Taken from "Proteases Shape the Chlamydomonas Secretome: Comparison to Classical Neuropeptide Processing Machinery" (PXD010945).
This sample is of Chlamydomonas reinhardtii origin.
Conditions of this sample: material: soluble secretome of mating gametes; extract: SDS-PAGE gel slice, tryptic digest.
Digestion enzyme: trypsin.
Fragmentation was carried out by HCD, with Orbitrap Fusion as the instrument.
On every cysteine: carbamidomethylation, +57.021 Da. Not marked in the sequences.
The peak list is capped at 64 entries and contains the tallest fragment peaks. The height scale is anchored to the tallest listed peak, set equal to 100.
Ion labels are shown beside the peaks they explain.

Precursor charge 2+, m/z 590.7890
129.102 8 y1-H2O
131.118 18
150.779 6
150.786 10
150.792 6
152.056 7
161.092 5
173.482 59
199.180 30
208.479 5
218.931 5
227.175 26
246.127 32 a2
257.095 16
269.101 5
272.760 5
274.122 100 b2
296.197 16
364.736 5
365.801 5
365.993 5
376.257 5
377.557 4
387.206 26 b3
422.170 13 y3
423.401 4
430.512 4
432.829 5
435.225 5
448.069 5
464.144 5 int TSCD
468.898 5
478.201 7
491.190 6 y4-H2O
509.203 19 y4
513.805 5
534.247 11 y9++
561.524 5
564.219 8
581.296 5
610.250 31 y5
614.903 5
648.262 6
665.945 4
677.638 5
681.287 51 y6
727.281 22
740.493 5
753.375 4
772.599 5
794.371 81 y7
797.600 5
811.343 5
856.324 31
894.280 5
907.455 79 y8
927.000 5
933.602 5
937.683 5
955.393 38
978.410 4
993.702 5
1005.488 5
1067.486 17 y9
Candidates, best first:
- ICIIATSCDK, secure, 99%
Theoretical neutral mass: 1179.5628 Da; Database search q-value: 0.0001; From protein: DJ-1/PfpI domain-containing protein (CHLRE_01g004900v5, A0A2K3E4Y8); Residues: 5-14; Taxon: Chlamydomonas reinhardtii
Looks chimeric with: LLVEYDNCR, charge 2, m/z 591.28; its peaks: 227.175 b2, 564.219 y4, 727.281 y5, 856.324 y6, 955.393 y7